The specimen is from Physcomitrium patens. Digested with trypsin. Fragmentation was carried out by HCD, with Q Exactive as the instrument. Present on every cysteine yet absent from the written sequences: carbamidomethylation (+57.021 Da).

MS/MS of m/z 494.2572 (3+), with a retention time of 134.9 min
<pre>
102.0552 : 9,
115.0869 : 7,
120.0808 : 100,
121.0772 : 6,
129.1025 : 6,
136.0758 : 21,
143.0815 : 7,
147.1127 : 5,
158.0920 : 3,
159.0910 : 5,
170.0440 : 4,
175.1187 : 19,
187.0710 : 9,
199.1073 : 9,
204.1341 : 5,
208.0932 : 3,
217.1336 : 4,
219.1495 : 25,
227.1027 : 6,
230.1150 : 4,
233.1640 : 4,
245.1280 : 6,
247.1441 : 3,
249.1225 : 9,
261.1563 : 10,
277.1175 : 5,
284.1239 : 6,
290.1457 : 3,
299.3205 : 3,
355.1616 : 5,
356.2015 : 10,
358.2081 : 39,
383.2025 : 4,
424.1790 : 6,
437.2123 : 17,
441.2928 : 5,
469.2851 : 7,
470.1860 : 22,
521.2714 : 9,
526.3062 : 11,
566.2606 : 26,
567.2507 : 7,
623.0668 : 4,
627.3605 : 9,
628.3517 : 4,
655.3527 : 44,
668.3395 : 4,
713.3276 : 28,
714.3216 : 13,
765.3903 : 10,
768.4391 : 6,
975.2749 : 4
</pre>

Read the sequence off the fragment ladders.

The precursor at m/z 494.2572, charge 3+, has a neutral mass of 1479.750 Da.

The y-ion series, read from the C-terminus, with a start of 19.018 (water plus a proton):
y1 175.1187: +156.1009 = R
y2 290.1457: +115.0270 = D
y3 437.2123: +147.0666 = F
y4 566.2606: +129.0483 = E
y5 713.3276: +147.0670 = F
MH+ exceeds the last y ion by 767.43, corresponding to unidentified residues

b ladder from the N-terminus, baseline proton = 1.007:
b? 356.2015: +355.1942 = unidentified residues
b? 469.2851: +113.0836 = L/I
b? 526.3062: +57.0211 = G
b? 655.3527: +129.0465 = E
b? 768.4391: +113.0864 = L/I

These singly charged ions give only part of the sequence: <gap 355.1942>LGELFEFDR. Any L could be I.

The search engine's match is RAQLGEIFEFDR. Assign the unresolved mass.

The gap of 355.1942 is RAQ, calculated 355.197.
The whole peptide comes to 1479.747 Da, against 1479.750 measured.

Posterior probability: 99%
Peak assignments:
imm. E 102.06
imm. F 120.08
y1-NH3 158.09
y1 175.12
internal GE 187.07
internal FE-CO 249.12
internal FE 277.12
y2 290.15
b3 356.20
y3 437.21
a4 441.29
b4 469.29
b5 526.31
y4 566.26
a6 627.36
b6 655.35
y5 713.33
b7 768.44
Further peaks fit a co-eluting peptide: FVPEGADPFYPGGK (3+), giving y1 147.11, y2 204.13, b2 247.14, y3 261.16, y4 358.21, y5 521.27, y6 668.34, y7 765.39